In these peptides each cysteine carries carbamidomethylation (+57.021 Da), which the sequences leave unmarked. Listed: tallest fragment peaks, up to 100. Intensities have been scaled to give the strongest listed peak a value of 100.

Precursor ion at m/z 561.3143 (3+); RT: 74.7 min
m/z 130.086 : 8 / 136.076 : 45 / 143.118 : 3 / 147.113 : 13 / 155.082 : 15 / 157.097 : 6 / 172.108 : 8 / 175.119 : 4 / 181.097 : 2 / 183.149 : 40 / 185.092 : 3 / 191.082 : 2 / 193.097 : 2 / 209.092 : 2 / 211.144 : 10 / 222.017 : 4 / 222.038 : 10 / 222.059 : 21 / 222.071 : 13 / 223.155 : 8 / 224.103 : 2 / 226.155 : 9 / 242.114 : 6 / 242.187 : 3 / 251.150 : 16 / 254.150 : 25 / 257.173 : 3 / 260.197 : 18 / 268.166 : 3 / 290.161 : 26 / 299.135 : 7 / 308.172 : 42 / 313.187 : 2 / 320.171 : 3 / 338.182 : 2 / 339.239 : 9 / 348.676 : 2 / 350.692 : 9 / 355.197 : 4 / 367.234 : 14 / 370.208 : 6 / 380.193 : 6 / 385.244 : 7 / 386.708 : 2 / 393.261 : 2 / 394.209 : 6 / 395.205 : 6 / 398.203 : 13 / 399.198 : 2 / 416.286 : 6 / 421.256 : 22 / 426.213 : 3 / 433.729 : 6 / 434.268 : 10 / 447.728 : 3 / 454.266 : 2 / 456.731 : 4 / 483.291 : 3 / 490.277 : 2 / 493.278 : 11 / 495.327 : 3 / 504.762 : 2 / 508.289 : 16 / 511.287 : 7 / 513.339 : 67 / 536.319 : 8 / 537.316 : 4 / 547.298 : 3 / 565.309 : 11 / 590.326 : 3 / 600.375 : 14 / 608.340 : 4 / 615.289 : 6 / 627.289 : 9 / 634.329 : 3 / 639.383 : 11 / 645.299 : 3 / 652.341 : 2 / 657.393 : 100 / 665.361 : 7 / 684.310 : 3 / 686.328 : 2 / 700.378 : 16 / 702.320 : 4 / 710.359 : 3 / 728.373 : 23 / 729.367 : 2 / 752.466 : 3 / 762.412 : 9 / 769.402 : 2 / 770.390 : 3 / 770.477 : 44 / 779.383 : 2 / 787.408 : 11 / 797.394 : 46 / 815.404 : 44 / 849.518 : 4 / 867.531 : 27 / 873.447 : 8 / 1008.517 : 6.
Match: GIHLSGYSPLGSPGVLK
Assignment confidence: 0.99
Mods: none | Calculated monoisotopic mass: 1680.9199 Da | Precursor mass error: +0.7 ppm | Backbone bonds with an ion: 13 of 16 | Source protein: Aldose reductase (KK1_034986, A0A151RLX3) | Species: Cajanus cajan | Stretches of unproven order: G1-H3, G14-V15
Fragment ions: y(1)-NH3 at 130.086, imm. Y at 136.076, a(2) at 143.118, y(1) at 147.113, int(PG) at 155.082, int(GV) at 157.097, int(PL-CO) at 183.149, int(SP) at 185.092, int(PL) at 211.144, int(IH-CO) at 223.155, int(GSP-H2O) at 224.103, int(GSP) at 242.114, y(2)-H2O at 242.187, int(IH) at 251.150, int(PGV) at 254.150, y(5)^2 at 257.173, y(2) at 260.197, int(PLG) at 268.166, b(3)-H2O at 290.161, int(GSPG) at 299.135, b(3) at 308.172, int(HLS-H2O) at 320.171, int(HLS) at 338.182, int(SPLG) at 355.197, int(PGVL) at 367.234, a(4) at 393.261, int(HLSG) at 395.205, b(8)-H2O^2 at 399.198, y(4) at 416.286, b(4) at 421.256, y(9)^2 at 434.268, b(9)-H2O^2 at 447.728, b(9)^2 at 456.731, b(5)-H2O at 490.277, b(5) at 508.289, y(5) at 513.339, a(6) at 537.316, b(6)-H2O at 547.298, b(6) at 565.309, y(6) at 600.375, y(7)-H2O at 639.383, y(7) at 657.393, a(7) at 700.378, b(7)-H2O at 710.359, b(7) at 728.373, y(8)-H2O at 752.466, y(8) at 770.477, a(8) at 787.408, b(8)-H2O at 797.394, b(8) at 815.404, y(9)-H2O at 849.518, y(9) at 867.531

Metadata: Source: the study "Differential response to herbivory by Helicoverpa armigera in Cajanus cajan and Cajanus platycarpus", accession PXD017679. Sampled organism(s): Cajanus cajan. The sample: material: leaf. The protein sample was treated with trypsin for digestion. The mass spectrometer used for acquisition was Q Exactive HF.